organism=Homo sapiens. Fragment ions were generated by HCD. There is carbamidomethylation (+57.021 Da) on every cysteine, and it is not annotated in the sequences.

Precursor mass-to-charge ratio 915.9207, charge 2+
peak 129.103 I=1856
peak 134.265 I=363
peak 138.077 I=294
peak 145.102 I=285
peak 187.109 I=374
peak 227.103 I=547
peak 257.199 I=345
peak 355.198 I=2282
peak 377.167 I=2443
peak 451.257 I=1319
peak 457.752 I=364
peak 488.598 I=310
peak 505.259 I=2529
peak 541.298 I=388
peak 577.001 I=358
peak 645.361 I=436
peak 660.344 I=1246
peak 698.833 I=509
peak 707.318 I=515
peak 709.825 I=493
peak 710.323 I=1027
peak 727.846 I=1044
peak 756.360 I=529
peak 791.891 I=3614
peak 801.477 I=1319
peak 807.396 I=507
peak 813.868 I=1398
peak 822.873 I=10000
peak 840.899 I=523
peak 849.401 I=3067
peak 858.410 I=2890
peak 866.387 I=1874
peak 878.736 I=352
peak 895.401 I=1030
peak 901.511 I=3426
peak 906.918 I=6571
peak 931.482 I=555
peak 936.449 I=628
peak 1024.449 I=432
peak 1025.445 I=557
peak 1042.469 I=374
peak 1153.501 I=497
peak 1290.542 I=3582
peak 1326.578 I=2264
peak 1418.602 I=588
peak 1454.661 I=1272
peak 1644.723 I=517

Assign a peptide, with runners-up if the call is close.
VSPEKHEESTSDKKDD (0.99)

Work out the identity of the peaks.
- b2, 187.11
- internal PE, 227.10
- internal KK, 257.20
- internal PEK, 355.20
- y3, 377.17
- y4, 505.26
- b5, 541.30
- b6-H2O, 660.34
- y6, 707.32
- y12²⁺, 709.83
- b13²⁺, 727.85
- b14²⁺, 791.89
- b7, 807.40
- y14-H2O²⁺, 813.87
- y14²⁺, 822.87
- b15-NH3²⁺, 840.90
- b15²⁺, 849.40
- y15²⁺, 866.39
- y8, 895.40
- p-H2O²⁺, 906.92
- b8, 936.45
- y9, 1024.45
- y9 13C, 1025.45
- y10, 1153.50
- y11, 1290.54
- b12, 1326.58
- b13, 1454.66
- y14, 1644.72

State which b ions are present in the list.
b2, b5, b7, b8, b12, b13, b14 and b15.

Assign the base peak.
The ion at m/z 822.873 is y14²⁺, corresponding to the last 14 residues (PEKHEESTSDKKDD), charge 2+.

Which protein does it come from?
Lysophosphatidylcholine acyltransferase 2 (LPCAT2, Q7L5N7), residues 529 to 544.